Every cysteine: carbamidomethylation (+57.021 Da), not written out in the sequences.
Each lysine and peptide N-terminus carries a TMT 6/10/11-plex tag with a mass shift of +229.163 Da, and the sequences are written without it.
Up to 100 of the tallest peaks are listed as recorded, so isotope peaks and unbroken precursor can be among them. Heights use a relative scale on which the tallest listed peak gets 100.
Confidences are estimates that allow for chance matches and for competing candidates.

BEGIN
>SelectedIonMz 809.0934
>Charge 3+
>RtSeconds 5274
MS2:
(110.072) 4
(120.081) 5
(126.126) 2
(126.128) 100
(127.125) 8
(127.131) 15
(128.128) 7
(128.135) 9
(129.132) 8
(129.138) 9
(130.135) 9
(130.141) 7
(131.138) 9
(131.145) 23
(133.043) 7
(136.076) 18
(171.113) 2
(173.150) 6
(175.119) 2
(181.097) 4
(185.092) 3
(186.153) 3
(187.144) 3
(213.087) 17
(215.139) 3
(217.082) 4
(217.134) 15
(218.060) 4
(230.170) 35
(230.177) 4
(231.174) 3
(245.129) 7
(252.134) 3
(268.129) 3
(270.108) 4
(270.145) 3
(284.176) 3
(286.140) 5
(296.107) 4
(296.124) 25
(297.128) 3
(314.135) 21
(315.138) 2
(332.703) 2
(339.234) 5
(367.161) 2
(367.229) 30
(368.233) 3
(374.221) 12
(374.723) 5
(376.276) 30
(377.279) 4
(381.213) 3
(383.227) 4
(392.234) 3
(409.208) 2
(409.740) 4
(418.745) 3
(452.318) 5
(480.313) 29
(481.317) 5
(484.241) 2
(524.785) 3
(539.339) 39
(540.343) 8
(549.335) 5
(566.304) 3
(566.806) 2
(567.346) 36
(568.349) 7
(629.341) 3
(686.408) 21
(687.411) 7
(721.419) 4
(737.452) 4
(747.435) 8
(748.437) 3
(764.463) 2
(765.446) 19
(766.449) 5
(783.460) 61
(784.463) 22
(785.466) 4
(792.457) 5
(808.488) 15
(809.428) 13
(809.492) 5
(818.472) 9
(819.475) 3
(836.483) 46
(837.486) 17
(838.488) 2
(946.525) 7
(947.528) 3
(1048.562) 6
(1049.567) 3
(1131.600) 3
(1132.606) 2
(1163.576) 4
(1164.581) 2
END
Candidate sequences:
1. HISPTAPDTLGCYPFYK, probability 0.99
Formula: C107[13C]8H171N23[15N]2O30S; Theoretical neutral mass: 2424.2553 Da; Bonds covered: 13 of 16; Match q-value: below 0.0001; From protein: DNA polymerase delta subunit 2 (POLD2, P49005); Residues: 373-389; Taxon: Homo sapiens; Neutral mass: 2424.258 Da; Residues whose order the peaks leave open: P7-D8, T9-L10, G11-C12
Ion assignments: Imm-H (110.072), Imm-F (120.081), reporter ion (126.126), reporter ion (126.128), reporter ion (127.125), reporter ion (127.131), reporter ion (128.128), reporter ion (128.135), reporter ion (129.132), reporter ion (129.138), reporter ion (130.135), reporter ion (130.141), reporter ion (131.138), reporter ion (131.145), Imm-C(cam) (133.043), Imm-Y (136.076), LG internal (171.113), SP internal (185.092), TL-CO internal (187.144), PD internal (213.087), TL internal (215.139), DT internal (217.082), PF-CO internal (217.134), GC internal (218.060), cleaved tag (230.170), cleaved tag 13C (231.174), PF internal (245.129), PTA-H2O internal (252.134), SPT-H2O internal (268.129), PTA internal (270.145), b3++ (284.176), SPT internal (286.140), PDT-H2O internal (296.124), PDT-H2O internal 13C (297.128), PDT internal (314.135), PDT internal 13C (315.138), b4++ (332.703), a1 (339.234), b1 (367.229), b1 13C (368.233), b5-H2O++ (374.221), b5-H2O++ 13C (374.723), y1 (376.276), y1 13C (377.279), b5++ (383.227), y4++ (392.234), b6-H2O++ (409.740), b6++ (418.745), a2 (452.318), b2 (480.313), b2 13C (481.317), PDTLG internal (484.241), b8++ (524.785), y2 (539.339), y2 13C (540.343), b3-H2O (549.335), b9-H2O++ (566.304), b9-H2O++ 13C (566.806), b3 (567.346), b3 13C (568.349), y3 (686.408), y3 13C (687.411), a5 (737.452), b5-H2O (747.435), b5-H2O 13C (748.437), b5 (765.446), b5 13C (766.449), y4 (783.460), y4 13C (784.463), y4 13C2 (785.466), a6 (808.488), a6 13C (809.492), b6-H2O (818.472), b6-H2O 13C (819.475), b6 (836.483), b6 13C (837.486), b6 13C2 (838.488), y5 (946.525), y5 13C (947.528), b8 (1048.562), b8 13C (1049.567), b9-H2O (1131.600), b9-H2O 13C (1132.606), y7 (1163.576), y7 13C (1164.581)

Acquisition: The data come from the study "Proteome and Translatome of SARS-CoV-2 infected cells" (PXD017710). Biological source: Homo sapiens. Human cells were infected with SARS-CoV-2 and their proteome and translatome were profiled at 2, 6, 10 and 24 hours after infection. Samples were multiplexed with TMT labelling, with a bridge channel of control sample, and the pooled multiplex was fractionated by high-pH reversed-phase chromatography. Conditions of this sample: run type: fraction series; material: cells; fraction: 7. Proteins were digested with trypsin. Instrument and fragmentation method: Q Exactive HF, HCD.